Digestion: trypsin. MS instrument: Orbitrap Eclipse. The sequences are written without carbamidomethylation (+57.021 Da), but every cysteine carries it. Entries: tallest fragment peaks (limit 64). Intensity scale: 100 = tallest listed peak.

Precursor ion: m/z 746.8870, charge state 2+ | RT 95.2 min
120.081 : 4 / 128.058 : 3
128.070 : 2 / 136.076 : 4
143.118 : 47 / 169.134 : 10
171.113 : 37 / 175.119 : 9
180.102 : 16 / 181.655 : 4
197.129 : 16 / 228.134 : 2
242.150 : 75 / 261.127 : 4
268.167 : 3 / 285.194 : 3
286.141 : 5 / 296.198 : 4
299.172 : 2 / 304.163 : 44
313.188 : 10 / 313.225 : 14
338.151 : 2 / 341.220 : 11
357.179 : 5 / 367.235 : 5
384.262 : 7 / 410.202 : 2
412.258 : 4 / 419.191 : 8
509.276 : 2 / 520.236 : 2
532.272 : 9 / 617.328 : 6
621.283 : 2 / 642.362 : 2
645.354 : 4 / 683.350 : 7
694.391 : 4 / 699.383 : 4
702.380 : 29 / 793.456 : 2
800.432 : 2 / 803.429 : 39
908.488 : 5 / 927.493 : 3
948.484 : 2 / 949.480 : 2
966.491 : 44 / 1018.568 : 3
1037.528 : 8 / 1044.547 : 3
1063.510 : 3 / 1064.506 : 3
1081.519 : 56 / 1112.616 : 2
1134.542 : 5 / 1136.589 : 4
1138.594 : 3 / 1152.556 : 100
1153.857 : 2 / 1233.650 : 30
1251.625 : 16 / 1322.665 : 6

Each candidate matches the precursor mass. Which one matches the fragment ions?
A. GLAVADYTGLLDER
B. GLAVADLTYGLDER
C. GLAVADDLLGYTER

GLAVADYTGLLDER, option A. Ion matches (b and y): 16 for A, 13 for B and 11 for C.

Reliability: 99%
Explained peaks: 175.12 y1; 304.16 y2; 419.19 y3; 532.27 y4; 645.35 y5; 702.38 y6; 803.43 y7; 966.49 y8; 1081.52 y9; 1152.56 y10; 1251.63 y11; 1322.67 y12; 171.11 b2; 242.15 b3; 341.22 b4; 412.26 b5; 948.48 y8-H2O; 1063.51 y9-H2O; 1134.54 y10-H2O; 509.28 b6-H2O; 143.12 a2; 313.23 a4; 384.26 a5; 286.14 internal VAD; 357.18 internal AVAD; 136.08 immonium Y; 949.48 y8-H2O isotope